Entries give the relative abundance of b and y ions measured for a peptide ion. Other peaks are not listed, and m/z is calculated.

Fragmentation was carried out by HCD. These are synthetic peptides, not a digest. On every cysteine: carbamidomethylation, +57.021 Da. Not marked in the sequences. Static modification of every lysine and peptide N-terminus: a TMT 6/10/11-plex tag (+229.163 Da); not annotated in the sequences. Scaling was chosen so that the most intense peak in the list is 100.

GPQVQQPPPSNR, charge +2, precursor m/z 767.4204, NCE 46
175.119	34% <y1+>
287.192	42% <b1+>
289.162	8% <y2+>
376.194	3% <y3+>
384.244	7% <b2+>
473.247	18% <y4+>
512.303	100% <b3+>
570.299	29% <y5+>
611.371	59% <b4+>
667.352	70% <y6+>
739.430	53% <b5+>
795.411	5% <y7+>
867.489	26% <b6+>
923.469	8% <y8+>
1022.538	7% <y9+>
1150.596	2% <y10+>
1247.649	5% <y11+>

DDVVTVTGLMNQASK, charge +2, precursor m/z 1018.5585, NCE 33
345.197	20% <b1+>
376.276	35% <y1+>
460.224	100% <b2+>
463.308	34% <y2+>
534.345	26% <y3+>
559.292	58% <b3+>
658.361	58% <b4+>
662.403	9% <y4+>
759.409	32% <b5+>
776.446	24% <y5+>
858.477	28% <b6+>
907.487	19% <y6+>
959.525	15% <b7+>
1016.546	8% <b8+>
1020.571	9% <y7+>
1077.592	19% <y8+>
1129.630	12% <b9+>
1178.640	23% <y9+>
1277.708	8% <y10+>
1378.756	11% <y11+>
1477.825	4% <y12+>

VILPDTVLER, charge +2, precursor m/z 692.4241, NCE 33
175.119	61% <y1+>
304.162	3% <y2+>
329.239	84% <b1+>
417.246	3% <y3+>
442.323	55% <b2+>
516.314	2% <y4+>
555.407	66% <b3+>
617.362	100% <y5+>
732.389	2% <y6+>
767.486	59% <b5+>
829.441	39% <y7+>
868.534	13% <b6+>
942.525	19% <y8+>
967.603	12% <b7+>
1055.609	34% <y9+>
1080.687	5% <b8+>
1209.729	10% <b9+>

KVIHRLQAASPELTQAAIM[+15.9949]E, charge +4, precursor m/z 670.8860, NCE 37
148.060	5% <y1+>
294.218	2% <b1++>
295.096	46% <y2+>
400.294	2% <b3++>
408.180	10% <y3+>
479.217	2% <y4+>
492.657	2% <b9+++>
521.668	16% <b10+++>
554.019	2% <b11+++>
597.033	100% <b12+++>
634.728	55% <b13+++>
668.410	27% <b14+++>
702.964	2% <b8++>
711.097	14% <b15+++>
734.776	6% <b16+++>
738.482	11% <b9++>
781.998	18% <b10++>
895.046	62% <b12++>
951.588	19% <b13++>
1002.112	8% <b14++>
1066.141	2% <b15++>

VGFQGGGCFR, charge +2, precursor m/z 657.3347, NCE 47
175.119	100% <y1+>
322.187	21% <y2+>
327.145	2% <y6++>
329.239	52% <b1+>
386.260	65% <b2+>
482.218	4% <y3+>
533.328	42% <b3+>
539.240	6% <y4+>
596.261	6% <y5+>
653.282	13% <y6+>
661.387	15% <b4+>
718.409	8% <b5+>
775.430	10% <b6+>
781.341	5% <y7+>
832.451	10% <b7+>
928.409	3% <y8+>
985.431	11% <y9+>
992.482	1% <b8+>

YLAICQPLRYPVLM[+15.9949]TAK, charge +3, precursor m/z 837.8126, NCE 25
376.276	100% <y1+>
393.234	87% <b1+>
447.313	62% <y2+>
502.804	32% <y7++>
506.318	64% <b2+>
577.355	58% <b3+>
672.887	55% <b9++>
690.439	58% <b4+>
695.396	19% <y4+>
754.418	46% <b10++>
767.455	49% <y11++>
850.469	23% <b5+>
852.479	42% <b12++>
909.021	28% <b13++>
911.499	81% <y13++>
968.042	57% <y14++>
978.528	52% <b6+>
1003.560	62% <y15++>
1004.601	99% <y7+>
1060.102	80% <y16++>
1068.581	23% <b16++>